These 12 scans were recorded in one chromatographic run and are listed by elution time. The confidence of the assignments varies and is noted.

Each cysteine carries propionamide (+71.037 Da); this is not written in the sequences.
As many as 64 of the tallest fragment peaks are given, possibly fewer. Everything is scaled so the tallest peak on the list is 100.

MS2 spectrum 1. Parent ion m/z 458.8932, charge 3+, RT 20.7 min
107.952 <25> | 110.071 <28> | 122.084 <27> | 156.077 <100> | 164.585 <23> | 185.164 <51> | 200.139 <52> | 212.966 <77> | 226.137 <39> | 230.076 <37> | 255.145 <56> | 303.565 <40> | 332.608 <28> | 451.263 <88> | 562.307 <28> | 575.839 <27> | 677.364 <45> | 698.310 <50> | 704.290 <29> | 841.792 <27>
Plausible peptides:
  GGDPNKEPEPVVH [90%]
Chemical formula: C59H91N17O21
Calculated monoisotopic mass: 1373.6575 Da
Intensity explained: 51%
Precursor neutral mass: 1373.658 Da
Annotated peaks: y(1) = 156.08; y(4) = 451.26; y(2) = 255.15; b(7) = 698.31; y(6) = 677.36; y(4)^2+ = 226.14; b(3) = 230.08; Imm-H = 110.07

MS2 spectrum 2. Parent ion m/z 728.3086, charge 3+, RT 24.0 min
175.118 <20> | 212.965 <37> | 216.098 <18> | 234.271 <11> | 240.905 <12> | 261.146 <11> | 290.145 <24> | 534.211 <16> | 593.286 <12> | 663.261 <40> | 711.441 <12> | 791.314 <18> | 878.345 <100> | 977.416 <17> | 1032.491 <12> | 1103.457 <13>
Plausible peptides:
  QKSDVEEDGDTVSQEEDDR via the M+2 peak [90%]
Chemical formula: C84H133N25O43
Calculated monoisotopic mass: 2179.8989 Da
Intensity explained: 71%
Taxon: Bos taurus
Precursor neutral mass: 2181.904 Da (M+2 peak)
Annotated peaks: y(7) = 878.35; y(5) = 663.26; y(2) = 290.15; y(1) = 175.12; y(6) = 791.31; internal SQ = 216.10; y(8) = 977.42; y(4) = 534.21; b(10) = 1103.46

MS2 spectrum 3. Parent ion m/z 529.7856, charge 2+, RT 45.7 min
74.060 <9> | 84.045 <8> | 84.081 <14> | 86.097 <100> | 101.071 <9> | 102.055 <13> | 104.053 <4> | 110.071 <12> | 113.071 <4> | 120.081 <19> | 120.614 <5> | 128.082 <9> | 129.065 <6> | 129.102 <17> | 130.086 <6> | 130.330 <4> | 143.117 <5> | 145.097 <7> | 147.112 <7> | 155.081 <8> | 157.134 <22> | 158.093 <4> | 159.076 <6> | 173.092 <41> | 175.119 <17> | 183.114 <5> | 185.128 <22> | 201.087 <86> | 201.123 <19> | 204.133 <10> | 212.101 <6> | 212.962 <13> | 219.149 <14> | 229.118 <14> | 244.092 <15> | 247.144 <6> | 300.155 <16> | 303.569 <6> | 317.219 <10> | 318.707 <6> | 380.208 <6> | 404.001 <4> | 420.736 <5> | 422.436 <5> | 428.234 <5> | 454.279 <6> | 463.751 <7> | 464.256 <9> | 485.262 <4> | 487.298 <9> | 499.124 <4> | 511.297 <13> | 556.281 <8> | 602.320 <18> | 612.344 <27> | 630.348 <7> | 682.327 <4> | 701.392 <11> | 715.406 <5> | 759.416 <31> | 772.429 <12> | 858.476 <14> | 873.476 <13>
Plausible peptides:
  AEVFTGHLGK [99%]
Chemical formula: C48H75N13O14
Calculated monoisotopic mass: 1057.5556 Da
Intensity explained: 64%
Precursor neutral mass: 1057.557 Da
Annotated peaks: Imm-L/I = 86.10; b(2) = 201.09; a(2) = 173.09; y(7) = 759.42; y(6) = 612.34; internal EV-28 = 201.12; Imm-F = 120.08; y(1)-18 = 129.10; b(3) = 300.16; y(8) = 858.48; Imm-K-17 = 84.08; internal EV = 229.12; internal VF-28 = 219.15; Imm-E = 102.06; y(5) = 511.30; Imm-H = 110.07; y(3) = 317.22; y(2) = 204.13; Imm-T = 74.06; Imm-E-18 = 84.05; y(1) = 147.11; y(1)-17 = 130.09; internal VF = 247.14; y(4) = 454.28; internal TG = 159.08; y(7)^2+ = 380.21; y(8)-18^2+ = 420.74; y(9)-18^2+ = 485.26

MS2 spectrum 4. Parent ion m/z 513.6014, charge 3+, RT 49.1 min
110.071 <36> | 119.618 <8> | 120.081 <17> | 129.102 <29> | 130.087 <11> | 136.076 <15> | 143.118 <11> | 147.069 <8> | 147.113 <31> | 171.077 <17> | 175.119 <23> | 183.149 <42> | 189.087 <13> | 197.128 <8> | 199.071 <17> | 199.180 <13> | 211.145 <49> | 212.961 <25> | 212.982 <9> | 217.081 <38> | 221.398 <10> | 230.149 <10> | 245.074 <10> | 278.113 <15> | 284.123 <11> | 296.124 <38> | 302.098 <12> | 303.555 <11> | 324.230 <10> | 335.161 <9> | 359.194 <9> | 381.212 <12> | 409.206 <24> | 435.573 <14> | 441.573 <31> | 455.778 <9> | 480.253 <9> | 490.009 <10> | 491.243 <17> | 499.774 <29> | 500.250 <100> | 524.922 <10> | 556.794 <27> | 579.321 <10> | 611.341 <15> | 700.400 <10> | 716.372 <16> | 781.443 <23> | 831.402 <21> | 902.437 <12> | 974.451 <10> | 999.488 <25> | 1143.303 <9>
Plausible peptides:
  ESPLLPAN[Deamidated]HVTMTK [99%]
Chemical formula: C67H111N17O22S
Calculated monoisotopic mass: 1537.7810 Da
Intensity explained: 62%
Taxon: Bos taurus
Precursor neutral mass: 1537.782 Da
Annotated peaks: y(9)^2+ = 500.25; internal PL = 211.15; internal PL-28 = 183.15; b(2) = 217.08; b(3)-18 = 296.12; Imm-H = 110.07; y(12)^3+ = 441.57; y(1) = 147.11; y(1)-18 = 129.10; y(10)^2+ = 556.79; y(9) = 999.49; b(4)-18 = 409.21; y(7) = 831.40; y(9)-18^2+ = 491.24; b(2)-18 = 199.07; y(6) = 716.37; a(2) = 189.09; y(8) = 902.44; y(1)-17 = 130.09; internal PAN[Deamidated] = 284.12; y(5) = 579.32; internal PLL = 324.23; y(2)-18 = 230.15; y(4) = 480.25

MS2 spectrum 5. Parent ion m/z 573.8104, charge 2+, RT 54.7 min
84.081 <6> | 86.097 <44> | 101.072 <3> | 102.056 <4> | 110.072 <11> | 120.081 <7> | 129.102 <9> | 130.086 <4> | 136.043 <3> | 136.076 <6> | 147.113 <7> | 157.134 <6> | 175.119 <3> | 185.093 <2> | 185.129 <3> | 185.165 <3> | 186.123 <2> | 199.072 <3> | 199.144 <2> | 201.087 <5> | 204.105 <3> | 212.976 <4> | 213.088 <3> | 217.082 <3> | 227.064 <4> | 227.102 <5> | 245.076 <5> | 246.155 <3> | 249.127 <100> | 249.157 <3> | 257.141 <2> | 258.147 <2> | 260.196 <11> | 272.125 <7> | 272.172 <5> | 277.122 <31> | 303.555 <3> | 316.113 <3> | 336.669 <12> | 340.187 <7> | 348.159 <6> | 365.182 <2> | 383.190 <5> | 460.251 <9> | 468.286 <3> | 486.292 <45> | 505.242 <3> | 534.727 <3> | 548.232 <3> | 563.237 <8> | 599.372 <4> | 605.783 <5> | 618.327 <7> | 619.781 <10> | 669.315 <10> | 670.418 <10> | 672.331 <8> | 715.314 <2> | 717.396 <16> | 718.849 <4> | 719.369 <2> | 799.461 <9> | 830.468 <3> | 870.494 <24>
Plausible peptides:
  M[Dioxidation]IAEAIPELK [85%]
  another sequence or form [15%]
Chemical formula: C50H87N11O17S
Calculated monoisotopic mass: 1145.6002 Da
Intensity explained: 65%
Taxon: Bos taurus
Precursor neutral mass: 1145.606 Da
Annotated peaks: a(2) = 249.13; y(4) = 486.29; Imm-L/I = 86.10; b(2) = 277.12; y(8) = 870.49; y(2) = 260.20; y(6) = 670.42; y(7) = 799.46; y(1)-18 = 129.10; internal IPE = 340.19; y(1) = 147.11; internal AEA = 272.13; Imm-K-17 = 84.08; internal IA-28 = 157.13; b(3) = 348.16; internal PE = 227.10; internal AE = 201.09; y(5) = 599.37; Imm-E = 102.06; y(1)-17 = 130.09; b(5) = 548.23; internal IA = 185.13; y(4)-18 = 468.29; a(1) = 136.04

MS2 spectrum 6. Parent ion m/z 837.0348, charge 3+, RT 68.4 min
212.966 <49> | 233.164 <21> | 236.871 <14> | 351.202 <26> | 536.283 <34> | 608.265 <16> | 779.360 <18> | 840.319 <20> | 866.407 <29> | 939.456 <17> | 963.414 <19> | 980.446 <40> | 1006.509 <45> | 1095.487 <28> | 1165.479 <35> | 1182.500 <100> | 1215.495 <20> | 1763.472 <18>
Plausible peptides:
  TSDNQM[Oxidation]FVQFISDNSNEGQGFK [90%]
Chemical formula: C106H157N29O40S
Calculated monoisotopic mass: 2508.0863 Da
Intensity explained: 59%
Taxon: Bos taurus
Precursor neutral mass: 2508.083 Da
Annotated peaks: y(11) = 1182.50; y(9) = 980.45; y(11)-17 = 1165.48; y(5) = 536.28; y(8) = 866.41; y(3) = 351.20; b(7) = 840.32; y(9)-17 = 963.41; y(7) = 779.36

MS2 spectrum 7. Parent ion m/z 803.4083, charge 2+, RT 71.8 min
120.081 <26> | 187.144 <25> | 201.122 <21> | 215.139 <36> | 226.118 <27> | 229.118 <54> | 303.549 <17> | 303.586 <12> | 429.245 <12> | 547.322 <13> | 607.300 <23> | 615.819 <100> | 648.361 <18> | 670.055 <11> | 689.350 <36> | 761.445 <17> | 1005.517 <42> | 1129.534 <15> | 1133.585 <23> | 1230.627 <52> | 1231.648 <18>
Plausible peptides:
  VEFPQDQ[Deamidated]LTTLTGR [95%]
Chemical formula: C70H112N18O25
Calculated monoisotopic mass: 1604.8046 Da
Intensity explained: 88%
Taxon: Bos taurus
Precursor neutral mass: 1604.802 Da
Annotated peaks: y(11)^2+ = 615.82; b(2) = 229.12; y(11) = 1230.63; y(9) = 1005.52; internal LT = 215.14; y(12)^2+ = 689.35; internal PQ = 226.12; Imm-F = 120.08; internal LT-28 = 187.14; y(11)-17^2+ = 607.30; y(10) = 1133.59; a(2) = 201.12; y(6) = 648.36; y(7) = 761.45; y(5) = 547.32; y(4)-17 = 429.25

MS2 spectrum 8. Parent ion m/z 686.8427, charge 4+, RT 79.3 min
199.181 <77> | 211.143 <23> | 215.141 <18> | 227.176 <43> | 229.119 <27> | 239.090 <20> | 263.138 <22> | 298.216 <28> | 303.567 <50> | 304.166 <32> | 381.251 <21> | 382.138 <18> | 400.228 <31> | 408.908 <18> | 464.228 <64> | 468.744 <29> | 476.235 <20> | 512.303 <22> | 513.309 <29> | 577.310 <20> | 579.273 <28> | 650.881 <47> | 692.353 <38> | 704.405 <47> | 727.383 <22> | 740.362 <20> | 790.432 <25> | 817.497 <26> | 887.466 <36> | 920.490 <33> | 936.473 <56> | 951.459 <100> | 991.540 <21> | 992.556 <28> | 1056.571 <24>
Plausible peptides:
  LIAVDISQVETTSSSN[Deamidated]FPNYIAAM[Oxidation]R [50%]
  LIAVDISQVETTSSSNFPNYIAAM[Oxidation]R via the M+1 peak [25%]
  LIAVDISQ[Deamidated]VETTSSSNFPNYIAAM[Oxidation]R [15%]
The 1 Da shift has two readings: isotope or deamidation.
Taxon: Bos taurus
Precursor neutral mass: 2743.342 Da
Annotated peaks for the first candidate: y(8) = 951.46; a(2) = 199.18; y(4) = 464.23; b(2) = 227.18; y(8)-64 = 887.47; y(4)-64 = 400.23; y(5)-64 = 513.31; b(3) = 298.22; b(5) = 512.30; y(5) = 577.31; y(6) = 740.36; y(8)^2+ = 476.24

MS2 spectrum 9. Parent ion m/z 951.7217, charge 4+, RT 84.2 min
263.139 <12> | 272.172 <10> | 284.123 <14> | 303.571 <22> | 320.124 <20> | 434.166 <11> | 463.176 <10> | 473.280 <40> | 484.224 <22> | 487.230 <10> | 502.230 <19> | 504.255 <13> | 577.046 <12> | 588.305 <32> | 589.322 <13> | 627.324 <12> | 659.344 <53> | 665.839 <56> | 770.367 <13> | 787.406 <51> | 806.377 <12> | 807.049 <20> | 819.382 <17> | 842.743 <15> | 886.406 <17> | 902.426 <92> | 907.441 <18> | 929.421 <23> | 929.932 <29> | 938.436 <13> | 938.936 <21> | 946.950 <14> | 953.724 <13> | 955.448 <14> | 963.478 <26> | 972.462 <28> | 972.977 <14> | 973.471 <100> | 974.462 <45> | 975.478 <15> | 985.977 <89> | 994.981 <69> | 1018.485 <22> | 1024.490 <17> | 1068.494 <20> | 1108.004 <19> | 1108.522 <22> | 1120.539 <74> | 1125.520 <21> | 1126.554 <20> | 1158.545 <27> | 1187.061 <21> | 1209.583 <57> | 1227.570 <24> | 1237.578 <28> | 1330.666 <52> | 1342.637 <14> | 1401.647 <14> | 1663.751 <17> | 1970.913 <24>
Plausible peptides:
  AFITHGGSN[Deamidated]GVYEAIYHGIPMVGTPLFADQADNIAR [80%]
  another sequence or form [20%]
Precursor neutral mass: 3802.858 Da
Annotated peaks: y(9) = 973.47; y(8) = 902.43; b(19)-18^2+ = 985.98; y(10) = 1120.54; b(19)^2+ = 994.98; y(12)^2+ = 665.84; y(6) = 659.34; y(12) = 1330.67; y(7) = 787.41; y(4) = 473.28; y(5) = 588.31; b(18)-17^2+ = 929.93; b(24)^2+ = 1237.58; b(22)^2+ = 1158.55; b(19)-18 = 1970.91; b(18)-18^2+ = 929.42; b(18)^2+ iso1 = 938.94; b(23)^2+ = 1187.06; b(9) = 886.41; b(11)-18 = 1024.49; b(16)-18 = 1663.75; b(26)^2+ = 1342.64; y(9)-18 = 955.45; b(18)^2+ = 938.44; y(7)-17 = 770.37; internal VY = 263.14; b(6) = 627.32; y(9)^2+ = 487.23

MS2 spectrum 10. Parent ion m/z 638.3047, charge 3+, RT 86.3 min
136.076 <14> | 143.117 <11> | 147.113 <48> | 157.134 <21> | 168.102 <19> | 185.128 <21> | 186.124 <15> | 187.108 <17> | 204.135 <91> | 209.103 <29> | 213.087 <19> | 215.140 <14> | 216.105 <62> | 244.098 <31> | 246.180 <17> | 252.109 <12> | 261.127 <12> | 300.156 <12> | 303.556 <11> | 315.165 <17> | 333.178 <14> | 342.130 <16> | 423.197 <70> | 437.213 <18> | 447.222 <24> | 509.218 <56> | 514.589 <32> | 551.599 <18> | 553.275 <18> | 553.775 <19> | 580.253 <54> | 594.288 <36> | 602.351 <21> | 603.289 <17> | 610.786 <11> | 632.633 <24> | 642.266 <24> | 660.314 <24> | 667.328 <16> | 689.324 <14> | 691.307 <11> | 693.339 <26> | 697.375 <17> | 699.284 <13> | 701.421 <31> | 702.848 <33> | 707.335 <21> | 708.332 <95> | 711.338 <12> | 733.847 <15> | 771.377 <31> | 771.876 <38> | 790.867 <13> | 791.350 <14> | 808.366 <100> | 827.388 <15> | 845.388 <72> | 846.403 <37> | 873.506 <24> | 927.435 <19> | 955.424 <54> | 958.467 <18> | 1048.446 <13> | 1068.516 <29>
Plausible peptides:
  M[Oxidation]IQ[Ammonia-loss]HALDFIHNFNEGK [75%]
  another sequence or form [25%]
Precursor neutral mass: 1911.892 Da
Annotated peaks: b(7) = 808.37; y(6) = 708.33; y(2) = 204.14; y(7) = 845.39; y(7)^2+ = 423.20; b(4) = 509.22; b(5) = 580.25; b(8) = 955.42; y(1) = 147.11; y(13)^2+ iso1 = 771.88; y(5) = 594.29; y(12)^2+ = 702.85; y(13)^3+ = 514.59; y(13)^2+ = 771.38; b(9) = 1068.52; internal HA = 209.10; b(6) = 693.34; y(4) = 447.22; b(11)^2+ = 660.31; p-17^3+ = 632.63; internal AL = 185.13; internal AL-28 = 157.13; a(8) = 927.44; y(9)^2+ iso1 = 553.78; y(9)^2+ = 553.28; y(14)^3+ = 551.60; internal HALD = 437.21; y(8) = 958.47; y(3)-18 = 315.17; b(10)^2+ = 603.29; y(2)-17 = 187.11; y(11)^2+ = 667.33; b(12)^2+ = 733.85; y(2)-18 = 186.12; y(3) = 333.18; b(13)^2+ = 790.87; internal HN = 252.11; b(2) = 261.13; internal ALD = 300.16; y(10)^2+ = 610.79; y(6)-17 = 691.31

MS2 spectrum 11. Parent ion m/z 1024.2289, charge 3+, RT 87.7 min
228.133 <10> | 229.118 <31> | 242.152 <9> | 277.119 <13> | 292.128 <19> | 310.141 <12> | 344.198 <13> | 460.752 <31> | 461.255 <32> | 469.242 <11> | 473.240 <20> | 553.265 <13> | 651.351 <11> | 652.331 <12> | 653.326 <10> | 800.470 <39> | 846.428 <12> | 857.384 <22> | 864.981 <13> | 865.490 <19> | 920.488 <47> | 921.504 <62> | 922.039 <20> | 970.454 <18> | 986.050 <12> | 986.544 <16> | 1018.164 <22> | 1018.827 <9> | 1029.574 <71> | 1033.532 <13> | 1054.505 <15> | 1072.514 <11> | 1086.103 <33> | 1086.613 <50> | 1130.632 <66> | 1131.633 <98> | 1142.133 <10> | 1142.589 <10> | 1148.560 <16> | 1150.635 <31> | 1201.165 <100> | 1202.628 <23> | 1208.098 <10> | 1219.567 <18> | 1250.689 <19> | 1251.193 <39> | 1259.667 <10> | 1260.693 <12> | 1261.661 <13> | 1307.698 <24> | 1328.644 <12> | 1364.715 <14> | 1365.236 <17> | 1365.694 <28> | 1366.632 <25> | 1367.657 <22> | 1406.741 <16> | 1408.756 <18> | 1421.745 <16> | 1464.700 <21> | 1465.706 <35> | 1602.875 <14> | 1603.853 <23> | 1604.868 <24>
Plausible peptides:
  EVLNNVTELSEIEPNVFLRPFLEVIR via the M+1 peak [85%]
  another sequence or form [15%]
Chemical formula: C140H225N35O42
Calculated monoisotopic mass: 3068.6546 Da
Intensity explained: 36%
Taxon: Bos taurus
Precursor neutral mass: 3069.665 Da (M+1 peak)
Annotated peaks: y(20)^2+ = 1201.17; y(17)^2+ = 1029.57; y(18)^2+ iso1 = 1086.61; y(21)^2+ iso1 = 1251.19; y(13)^2+ = 800.47; y(18)^2+ = 1086.10; y(19)^2+ = 1150.64; b(2) = 229.12; y(22)^2+ = 1307.70; y(21)^2+ = 1250.69; y(14)^2+ iso1 = 865.49; y(16)^2+ iso1 = 986.54; y(23)^2+ = 1364.72; b(5)-17 = 553.27; y(14)^2+ = 864.98; b(6)-17 = 652.33; y(16)^2+ = 986.05; b(6)-18 = 651.35; y(19)-17^2+ = 1142.13

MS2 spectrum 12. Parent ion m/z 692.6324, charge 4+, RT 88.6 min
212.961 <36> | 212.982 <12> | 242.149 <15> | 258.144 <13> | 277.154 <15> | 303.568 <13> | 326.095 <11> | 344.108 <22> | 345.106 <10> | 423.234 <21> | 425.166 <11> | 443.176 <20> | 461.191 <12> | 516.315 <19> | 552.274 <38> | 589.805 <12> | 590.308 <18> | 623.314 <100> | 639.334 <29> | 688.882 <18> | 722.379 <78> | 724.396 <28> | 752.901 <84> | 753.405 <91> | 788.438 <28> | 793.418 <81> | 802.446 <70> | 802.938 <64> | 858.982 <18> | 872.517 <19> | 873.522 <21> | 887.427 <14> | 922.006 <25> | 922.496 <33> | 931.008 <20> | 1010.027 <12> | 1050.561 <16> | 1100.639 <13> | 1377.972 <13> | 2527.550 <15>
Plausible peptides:
  IYLAAHFPHQVVAGVLSGIAVAETFR via the M+1 peak [99%]
Chemical formula: C130H200N34O33
Calculated monoisotopic mass: 2765.5017 Da
Intensity explained: 69%
Taxon: Bos taurus
Precursor neutral mass: 2766.500 Da (M+1 peak)
Annotated peaks: y(5) = 623.31; b(14)^2+ iso1 = 753.41; b(14)^2+ = 752.90; y(7) = 793.42; y(6) = 722.38; b(15)^2+ = 802.45; y(4) = 552.27; b(18)-17^2+ = 922.50; b(11)^2+ = 639.33; b(13)^2+ = 724.40; b(18)-18^2+ = 922.01; y(3) = 423.23; b(18)^2+ = 931.01; b(12)^2+ = 688.88; b(16)^2+ = 858.98; b(10)^2+ iso1 = 590.31; b(9) = 1050.56; b(2) = 277.15; internal GIA = 242.15; internal LSG = 258.14; b(10)^2+ = 589.81

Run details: The sample was obtained from Bos taurus. Conditions of this sample: strain: German Holstein; material: kidney cortex and medulla; medium: total mixed ration, 15% crude protein. Protein cleavage by trypsin. Acquisition was done on Q Exactive HF.